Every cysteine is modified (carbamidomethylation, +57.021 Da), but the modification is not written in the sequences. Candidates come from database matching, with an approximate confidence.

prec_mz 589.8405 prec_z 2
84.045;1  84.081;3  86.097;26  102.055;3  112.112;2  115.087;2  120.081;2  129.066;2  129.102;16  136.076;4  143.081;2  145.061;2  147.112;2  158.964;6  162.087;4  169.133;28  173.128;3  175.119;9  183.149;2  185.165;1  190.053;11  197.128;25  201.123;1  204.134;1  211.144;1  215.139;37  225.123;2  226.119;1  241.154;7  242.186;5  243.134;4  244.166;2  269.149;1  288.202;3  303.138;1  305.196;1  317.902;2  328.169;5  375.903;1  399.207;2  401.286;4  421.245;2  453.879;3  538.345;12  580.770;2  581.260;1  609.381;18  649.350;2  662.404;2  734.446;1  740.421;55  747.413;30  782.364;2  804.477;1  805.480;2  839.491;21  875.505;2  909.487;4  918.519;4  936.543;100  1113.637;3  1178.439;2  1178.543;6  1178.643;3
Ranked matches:
#1 EIPVMAHLLR (prob. 99%)
Modified residues: none
Elemental formula: C53H91N15O13S
Calculated mass: 1177.6641 Da
Error: +1.9 ppm
Explained intensity: 70%
Cleavages seen: 8 of 9
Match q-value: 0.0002
Taxon: Candidatus Nitrosocaldus
Observed mass: 1177.666 Da
Stretches of unproven order: E1-I2
Annotation:
84.045	E-H2O immonium
86.097	L/I immonium
102.055	a1+
169.133	internal PV-CO
175.119	y1+
183.149	internal IP-CO
197.128	internal PV
211.144	internal IP
215.139	a2+
225.123	b2-H2O+
243.134	b2+
288.202	y2+
305.196	y5++
328.169	internal PVM
399.207	internal PVMA
401.286	y3+
421.245	b4-H2O+
538.345	y4+
609.381	y5+
649.350	internal PVMAHL
740.421	y6+
839.491	y7+
936.543	y8+

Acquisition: The sample was taken from Candidatus Nitrosocaldus cavascurensis. The study investigates the subunit composition of the archaeal ammonia monooxygenase (AMO) complex using blue-native PAGE complexome profiling of membrane protein complexes. This dataset covers the thermophilic ammonia-oxidizing archaeon Nitrosocaldus cavascurensis, grown as a bioreactor batch culture; selected gel bands from one membrane preparation were analysed by mass spectrometry. Conditions of this sample: material: cell membrane fraction; medium: freshwater medium with 1 mM ammonium chloride and 1 mM pyruvate; setting: bioreactor batch culture at 68 °C, pH 7.0; extract: n-dodecyl-beta-D-maltoside solubilized membrane proteins, blue-native PAGE gel bands. Enzymatic digestion was performed using trypsin. The data come from Q Exactive HF. Charge deconvolution was applied to those fragments whose charge was readable.